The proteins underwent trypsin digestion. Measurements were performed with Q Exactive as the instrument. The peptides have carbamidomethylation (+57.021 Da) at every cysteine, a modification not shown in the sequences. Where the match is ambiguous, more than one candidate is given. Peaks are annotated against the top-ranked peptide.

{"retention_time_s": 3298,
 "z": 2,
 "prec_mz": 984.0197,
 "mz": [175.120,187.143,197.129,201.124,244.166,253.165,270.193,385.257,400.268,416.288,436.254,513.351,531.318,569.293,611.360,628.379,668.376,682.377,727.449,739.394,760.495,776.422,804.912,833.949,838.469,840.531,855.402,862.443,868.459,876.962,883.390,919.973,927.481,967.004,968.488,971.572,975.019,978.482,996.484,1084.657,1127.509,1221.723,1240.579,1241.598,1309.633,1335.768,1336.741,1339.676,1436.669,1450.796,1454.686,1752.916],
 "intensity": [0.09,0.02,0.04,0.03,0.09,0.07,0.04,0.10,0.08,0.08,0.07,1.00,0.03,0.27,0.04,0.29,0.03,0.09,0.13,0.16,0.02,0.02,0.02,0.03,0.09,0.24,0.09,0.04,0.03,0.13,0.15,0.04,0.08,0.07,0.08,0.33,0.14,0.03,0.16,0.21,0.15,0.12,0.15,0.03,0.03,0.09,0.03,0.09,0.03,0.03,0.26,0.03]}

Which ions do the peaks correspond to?
187.143: a2 | 197.129: b2-H2O | 244.166: y2 | 270.193: int. LR | 400.268: y3 | 513.351: y4 | 611.360: y10++ | 628.379: y5 | 668.376: y11++ | 727.449: y6 | 776.422: y13++ | 840.531: y7 | 855.402: a9 | 862.443: b16++ | 868.459: y16-NH3++ | 876.962: y16++ | 883.390: b9 | 927.481: y17++ | 971.572: y8 | 975.019: precursor-H2O++ | 978.482: b10-H2O | 996.484: b10 | 1084.657: y9 | 1127.509: b11 | 1221.723: y10 | 1335.768: y11 | 1339.676: b13 | 1436.669: b14-H2O | 1450.796: y12 | 1454.686: b14 | 1752.916: y16

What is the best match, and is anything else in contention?
  LTSGGTDNHLMLVDLRPK [0.99]